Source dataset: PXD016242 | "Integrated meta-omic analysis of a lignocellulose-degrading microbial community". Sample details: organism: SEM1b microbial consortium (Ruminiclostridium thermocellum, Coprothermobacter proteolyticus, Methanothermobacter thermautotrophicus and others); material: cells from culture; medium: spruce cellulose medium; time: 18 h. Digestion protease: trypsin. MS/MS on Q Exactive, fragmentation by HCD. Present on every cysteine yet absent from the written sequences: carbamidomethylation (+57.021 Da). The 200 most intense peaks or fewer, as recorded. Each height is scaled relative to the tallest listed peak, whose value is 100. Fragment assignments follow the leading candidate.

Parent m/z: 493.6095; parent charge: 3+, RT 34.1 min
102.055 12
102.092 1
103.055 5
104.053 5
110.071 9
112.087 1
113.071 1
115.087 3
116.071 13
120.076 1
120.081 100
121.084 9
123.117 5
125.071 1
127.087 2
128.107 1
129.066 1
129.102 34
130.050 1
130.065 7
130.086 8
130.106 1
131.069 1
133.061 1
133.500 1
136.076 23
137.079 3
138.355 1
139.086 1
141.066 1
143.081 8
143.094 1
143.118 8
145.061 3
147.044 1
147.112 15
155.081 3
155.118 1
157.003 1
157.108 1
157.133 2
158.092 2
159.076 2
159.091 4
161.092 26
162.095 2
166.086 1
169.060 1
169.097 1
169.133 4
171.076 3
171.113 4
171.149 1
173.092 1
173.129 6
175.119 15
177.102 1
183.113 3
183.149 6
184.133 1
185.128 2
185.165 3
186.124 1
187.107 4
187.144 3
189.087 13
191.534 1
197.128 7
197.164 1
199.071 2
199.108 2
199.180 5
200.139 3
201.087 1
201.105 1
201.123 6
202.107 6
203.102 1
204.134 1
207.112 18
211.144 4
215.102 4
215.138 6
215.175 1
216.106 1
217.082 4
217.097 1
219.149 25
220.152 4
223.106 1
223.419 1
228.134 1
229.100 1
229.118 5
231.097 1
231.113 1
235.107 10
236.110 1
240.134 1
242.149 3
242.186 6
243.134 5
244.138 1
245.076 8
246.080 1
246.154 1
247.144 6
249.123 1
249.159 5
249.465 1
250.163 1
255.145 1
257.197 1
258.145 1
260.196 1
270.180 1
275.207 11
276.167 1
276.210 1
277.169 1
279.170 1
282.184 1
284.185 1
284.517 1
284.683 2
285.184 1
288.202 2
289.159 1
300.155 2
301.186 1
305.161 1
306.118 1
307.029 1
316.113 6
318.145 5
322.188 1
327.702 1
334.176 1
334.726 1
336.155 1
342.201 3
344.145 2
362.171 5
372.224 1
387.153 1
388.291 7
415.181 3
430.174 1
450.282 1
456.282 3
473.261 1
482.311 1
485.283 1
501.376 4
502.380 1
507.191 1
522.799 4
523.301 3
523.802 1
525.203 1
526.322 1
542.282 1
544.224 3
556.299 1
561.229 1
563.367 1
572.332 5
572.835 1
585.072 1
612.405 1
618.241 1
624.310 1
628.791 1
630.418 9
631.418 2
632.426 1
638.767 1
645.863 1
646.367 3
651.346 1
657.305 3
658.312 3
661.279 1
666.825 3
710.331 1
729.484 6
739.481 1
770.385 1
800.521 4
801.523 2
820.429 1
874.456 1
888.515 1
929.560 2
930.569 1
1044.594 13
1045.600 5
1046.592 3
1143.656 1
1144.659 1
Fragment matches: 147.112: y1, 275.207: y2, 388.291: y3, 501.376: y4, 630.418: y5, 729.484: y6, 800.521: y7, 929.560: y8, 1044.594: y9, 522.799: y9²⁺, 1143.656: y10, 572.332: y10²⁺, 645.863: y11²⁺, 189.087: b2, 336.155: b3, 129.102: y1-H2O, 130.086: y1-NH3, 257.197: y2-H2O, 612.405: y5-H2O, 456.282: y8-H2O²⁺, 171.076: b2-H2O, 318.145: b3-H2O, 661.279: b6-H2O, 161.092: a2, 300.155: int(EAV), 316.113: int(DEA), 334.176: int(SFV), 342.201: int(VEI), 344.145: int(VDE), 362.171: int(FVD), 415.181: int(VDEA), 102.055: E immonium, 120.081: F immonium, 121.084: F immonium isotope, 162.095: a2 isotope, 276.210: y2 isotope, 502.380: y4 isotope, 523.301: y9²⁺ isotope, 523.802: y9²⁺ 2nd isotope, 572.835: y10²⁺ isotope, 631.418: y5 isotope, 632.426: y5 2nd isotope, 801.523: y7 isotope, 930.569: y8 isotope, 1045.600: y9 isotope, 1144.659: y10 isotope
Plausible peptides:
1) TSFVDEAVEILKK [0.99]
Chemical formula: C67H111N15O22 | Precursor mass error: +2.6 ppm | Explained intensity: 46% | Cleavages seen: 11 of 12 | Taxon: Acetivibrio thermocellus | Order taken from the database: T1-S2